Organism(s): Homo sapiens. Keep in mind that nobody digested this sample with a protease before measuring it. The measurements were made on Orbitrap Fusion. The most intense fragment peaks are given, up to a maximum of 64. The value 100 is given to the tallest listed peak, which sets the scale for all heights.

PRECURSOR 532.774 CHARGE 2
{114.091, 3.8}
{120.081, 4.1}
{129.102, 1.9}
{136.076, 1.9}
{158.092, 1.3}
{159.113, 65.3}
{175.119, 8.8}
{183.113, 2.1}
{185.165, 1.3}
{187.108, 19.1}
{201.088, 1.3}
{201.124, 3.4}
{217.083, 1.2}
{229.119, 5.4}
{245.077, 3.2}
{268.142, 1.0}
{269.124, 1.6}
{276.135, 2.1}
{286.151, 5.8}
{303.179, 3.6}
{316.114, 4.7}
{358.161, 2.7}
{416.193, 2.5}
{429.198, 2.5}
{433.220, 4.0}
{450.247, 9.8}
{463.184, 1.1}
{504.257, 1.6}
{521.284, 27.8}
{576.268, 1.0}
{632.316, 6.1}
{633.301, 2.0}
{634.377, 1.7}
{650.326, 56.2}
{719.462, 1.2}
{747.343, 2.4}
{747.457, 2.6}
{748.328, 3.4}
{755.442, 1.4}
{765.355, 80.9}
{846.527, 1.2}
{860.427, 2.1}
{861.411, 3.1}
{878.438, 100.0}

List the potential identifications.
SVLDEAFQR
How sure: 0.99

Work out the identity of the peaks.
120.081 -> immonium F | 158.092 -> y1-NH3+ | 159.113 -> a2+ | 175.119 -> y1+ | 187.108 -> b2+ | 201.088 -> int EA | 201.124 -> int LD-CO | 217.083 -> int DE-CO | 229.119 -> int LD | 245.077 -> int DE | 276.135 -> int FQ | 286.151 -> y2-NH3+ | 303.179 -> y2+ | 316.114 -> int DEA | 358.161 -> int LDE | 429.198 -> int LDEA | 433.220 -> y3-NH3+ | 450.247 -> y3+ | 463.184 -> int DEAF | 504.257 -> y4-NH3+ | 521.284 -> y4+ | 632.316 -> y5-H2O+ | 633.301 -> y5-NH3+ | 650.326 -> y5+ | 747.343 -> y6-H2O+ | 748.328 -> y6-NH3+ | 765.355 -> y6+ | 860.427 -> y7-H2O+ | 861.411 -> y7-NH3+ | 878.438 -> y7+

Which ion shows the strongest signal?
The m/z 878.438 peak is y7+, meaning the last 7 residues (LDEAFQR), charge 1+.

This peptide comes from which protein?
Beta-hexosaminidase subunit alpha (HEXA, P06865), residues 59 to 67.

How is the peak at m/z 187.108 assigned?
m/z 187.108 = b2+; the first 2 residues (SV), charge 1+.

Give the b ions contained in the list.
b2.